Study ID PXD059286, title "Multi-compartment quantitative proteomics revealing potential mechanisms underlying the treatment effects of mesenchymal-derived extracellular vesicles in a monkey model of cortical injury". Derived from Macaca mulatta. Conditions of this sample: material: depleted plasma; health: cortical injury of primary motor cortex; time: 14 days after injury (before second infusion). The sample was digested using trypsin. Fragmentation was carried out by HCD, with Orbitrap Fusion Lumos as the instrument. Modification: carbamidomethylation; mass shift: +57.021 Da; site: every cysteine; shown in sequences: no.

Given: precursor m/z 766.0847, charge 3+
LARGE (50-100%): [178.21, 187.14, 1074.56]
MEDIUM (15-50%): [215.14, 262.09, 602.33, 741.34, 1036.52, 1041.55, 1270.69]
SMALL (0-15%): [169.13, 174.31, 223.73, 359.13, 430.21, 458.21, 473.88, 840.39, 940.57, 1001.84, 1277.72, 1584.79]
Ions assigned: 187.14 a2, 215.14 b2, 741.34 y6, 840.39 y7, 1036.52 y9, 1041.55 y18^2, 1277.72 y11
Hits:
1) TLSDVLQYVKLPVVPHAECK, probability 90%
Modified residues: only the fixed ones
Mass error: +1.1 ppm
Residues the ladder does not order: T1-L2, S3-V9, K10-L11, P12-V13, P15-K20